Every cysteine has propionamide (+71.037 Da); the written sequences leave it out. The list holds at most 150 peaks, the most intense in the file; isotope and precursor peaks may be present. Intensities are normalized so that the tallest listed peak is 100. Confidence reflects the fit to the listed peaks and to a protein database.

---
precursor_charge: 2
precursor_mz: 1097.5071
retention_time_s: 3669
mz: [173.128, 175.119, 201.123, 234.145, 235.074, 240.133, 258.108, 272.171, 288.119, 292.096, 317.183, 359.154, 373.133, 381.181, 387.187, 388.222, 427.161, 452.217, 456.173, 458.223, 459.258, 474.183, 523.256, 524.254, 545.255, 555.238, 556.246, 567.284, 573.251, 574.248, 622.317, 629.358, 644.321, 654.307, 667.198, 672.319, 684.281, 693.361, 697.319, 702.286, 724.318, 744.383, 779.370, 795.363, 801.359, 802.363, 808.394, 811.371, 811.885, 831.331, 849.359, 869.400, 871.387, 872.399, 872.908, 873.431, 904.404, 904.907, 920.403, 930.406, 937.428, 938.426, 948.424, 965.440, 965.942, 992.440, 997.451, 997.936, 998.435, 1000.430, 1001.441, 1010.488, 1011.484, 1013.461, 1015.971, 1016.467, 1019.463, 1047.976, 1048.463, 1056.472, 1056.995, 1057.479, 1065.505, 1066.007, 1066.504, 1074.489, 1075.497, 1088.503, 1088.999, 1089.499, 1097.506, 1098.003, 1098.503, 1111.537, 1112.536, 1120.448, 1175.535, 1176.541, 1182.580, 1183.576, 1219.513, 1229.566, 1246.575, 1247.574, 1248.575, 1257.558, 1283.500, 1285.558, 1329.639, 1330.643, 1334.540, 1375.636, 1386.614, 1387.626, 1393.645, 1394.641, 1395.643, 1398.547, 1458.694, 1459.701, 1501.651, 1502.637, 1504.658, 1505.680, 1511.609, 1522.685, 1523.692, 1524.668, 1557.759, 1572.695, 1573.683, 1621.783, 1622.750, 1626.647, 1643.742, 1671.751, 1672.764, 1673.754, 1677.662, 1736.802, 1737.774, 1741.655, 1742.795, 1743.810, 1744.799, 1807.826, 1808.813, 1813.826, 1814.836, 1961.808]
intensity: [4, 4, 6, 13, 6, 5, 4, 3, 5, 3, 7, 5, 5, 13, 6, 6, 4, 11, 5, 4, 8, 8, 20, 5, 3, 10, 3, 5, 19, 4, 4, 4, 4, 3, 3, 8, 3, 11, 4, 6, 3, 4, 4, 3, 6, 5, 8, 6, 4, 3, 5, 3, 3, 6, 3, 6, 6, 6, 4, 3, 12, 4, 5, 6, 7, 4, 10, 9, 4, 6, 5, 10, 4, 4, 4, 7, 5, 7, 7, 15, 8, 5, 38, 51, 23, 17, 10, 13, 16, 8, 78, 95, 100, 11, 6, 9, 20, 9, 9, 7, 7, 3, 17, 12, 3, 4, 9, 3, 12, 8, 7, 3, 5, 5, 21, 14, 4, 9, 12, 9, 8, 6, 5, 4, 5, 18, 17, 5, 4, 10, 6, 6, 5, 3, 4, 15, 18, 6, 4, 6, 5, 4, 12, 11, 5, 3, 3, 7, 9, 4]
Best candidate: VTGEADVEFATHEDAVAAM(+15.99)SK
Posterior probability: 99%
Mass error: +4.6 ppm | Bonds covered: 18 of 20 | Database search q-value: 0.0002 | Protein's organism: Homo sapiens | Precursor neutral mass: 2193.000 Da | Order taken from the database: G3-E4, S20-K21
Ions assigned:
a2 173.128
b2 201.123
y2 234.145
M(+15.99)S internal 235.074
b3-H2O 240.133
GEA internal 258.108
TGE internal 288.119
y3-CH4SO 317.183
TGEA internal 359.154
GEAD internal 373.133
y3 381.181
b4 387.187
y4-CH4SO 388.222
y4 452.217
b5 458.223
y5-CH4SO 459.258
y5 523.256
y5 iso1 524.254
a6 545.255
b6-H2O 555.238
b6-H2O iso1 556.246
b6 573.251
y6 622.317
y7-CH4SO 629.358
a7 644.321
b7-H2O 654.307
b7 672.319
y7 693.361
y13 2+ 697.319
y8-CH4SO 744.383
b8 801.359
b8 iso1 802.363
y8 808.394
y15 2+ 811.371
y9-CH4SO 873.431
y17 2+ 904.404
y17 2+ iso1 904.907
y9-NH3 920.403
b9-H2O 930.406
y9 937.428
y9 iso1 938.426
b9 948.424
y19-CH4SO 2+ 965.440
y19-CH4SO 2+ iso1 965.942
y19 2+ 997.451
y10-CH4SO 1010.488
y10-CH4SO iso1 1011.484
y20-CH4SO 2+ 1015.971
y20-CH4SO 2+ iso1 1016.467
b10 1019.463
y20 2+ 1047.976
y10-H2O 1056.472
y10-H2O iso1 1057.479
prec-CH4SO 2+ 1065.505
prec-CH4SO 2+ iso1 1066.007
prec-CH4SO 2+ iso2 1066.504
y10 1074.489
y10 iso1 1075.497
prec-H2O 2+ 1088.503
prec-H2O 2+ iso1 1088.999
prec-H2O 2+ iso2 1089.499
prec 2+ 1097.506
prec 2+ iso1 1098.003
prec 2+ iso2 1098.503
y11-CH4SO 1111.537
y11-CH4SO iso1 1112.536
y11 1175.535
y11 iso1 1176.541
y12-CH4SO 1182.580
y12-CH4SO iso1 1183.576
y12-NH3 1229.566
y12 1246.575
y12 iso1 1247.574
y12 iso2 1248.575
b12 1257.558
y13-CH4SO 1329.639
y13-CH4SO iso1 1330.643
y13-H2O 1375.636
b13 1386.614
b13 iso1 1387.626
y13 1393.645
y13 iso1 1394.641
y13 iso2 1395.643
y14-CH4SO 1458.694
y14-CH4SO iso1 1459.701
b14 1501.651
y14-H2O 1504.658
y14-NH3 1505.680
y14 1522.685
y14 iso1 1523.692
y15-CH4SO 1557.759
b15 1572.695
b16 1671.751
b16 iso1 1672.764
b16 iso2 1673.754
y16 1736.802
b17 1742.795
y17-CH4SO 1743.810
y17-CH4SO iso1 1744.799
y17 1807.826
b18 1813.826
b18 iso1 1814.836

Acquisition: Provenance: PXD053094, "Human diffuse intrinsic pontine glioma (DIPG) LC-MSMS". Species of origin: Homo sapiens. Recorded for this sample: material: anti-Flag immunoprecipitate from whole-cell lysate; extract: Flag affinity pull-down, SDS-PAGE gel bands. The digesting enzyme was trypsin. Data were collected with HCD fragmentation on Q Exactive HF.